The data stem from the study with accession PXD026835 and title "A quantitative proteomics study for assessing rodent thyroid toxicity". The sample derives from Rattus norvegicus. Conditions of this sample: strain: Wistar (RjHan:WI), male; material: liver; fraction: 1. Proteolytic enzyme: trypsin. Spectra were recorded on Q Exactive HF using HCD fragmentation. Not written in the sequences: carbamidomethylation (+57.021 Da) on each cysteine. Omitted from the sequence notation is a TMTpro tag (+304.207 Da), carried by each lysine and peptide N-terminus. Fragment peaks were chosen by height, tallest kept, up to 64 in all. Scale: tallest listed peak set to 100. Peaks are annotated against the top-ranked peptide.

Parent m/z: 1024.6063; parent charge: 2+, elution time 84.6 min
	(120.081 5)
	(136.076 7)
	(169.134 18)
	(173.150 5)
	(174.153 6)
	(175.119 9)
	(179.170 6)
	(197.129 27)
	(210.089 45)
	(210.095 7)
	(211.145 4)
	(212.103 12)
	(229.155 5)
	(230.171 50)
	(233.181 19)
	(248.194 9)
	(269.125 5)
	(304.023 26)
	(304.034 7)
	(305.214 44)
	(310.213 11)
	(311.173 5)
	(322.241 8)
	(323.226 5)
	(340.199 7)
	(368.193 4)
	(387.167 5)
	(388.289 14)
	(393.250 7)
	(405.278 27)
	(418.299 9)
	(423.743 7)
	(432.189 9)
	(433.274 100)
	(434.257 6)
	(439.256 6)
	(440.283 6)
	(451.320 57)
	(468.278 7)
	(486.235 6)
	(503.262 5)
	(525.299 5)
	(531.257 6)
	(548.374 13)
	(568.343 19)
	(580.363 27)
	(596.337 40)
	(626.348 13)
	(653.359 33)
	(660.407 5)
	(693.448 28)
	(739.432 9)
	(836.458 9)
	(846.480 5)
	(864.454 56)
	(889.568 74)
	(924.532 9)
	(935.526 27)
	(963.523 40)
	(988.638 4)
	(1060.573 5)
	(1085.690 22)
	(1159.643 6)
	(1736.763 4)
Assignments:
451.32 y1
580.36 y2
693.45 y3
889.57 y5
988.64 y6
1085.69 y7
433.27 b1
596.34 b2
653.36 b3
864.45 b5
963.52 b6
1060.57 b7
1159.64 b8
405.28 a1
568.34 a2
836.46 a5
935.53 a6
169.13 internal VP-CO
197.13 internal VP
212.10 internal PN
269.13 internal GPN
310.21 internal PVL
311.17 internal PNV
368.19 internal GPNV
393.25 internal VPVP
432.19 internal YGPN
439.26 internal PVLE
136.08 imm. Y
305.21 intact tag
Top hit: QYGPNVPVPVLEK
P(correct): 99%
Chemical formula: C83[13C]14H156N18[15N]4O25 | Calculated monoisotopic mass: 2047.1963 Da | Error: +0.8 ppm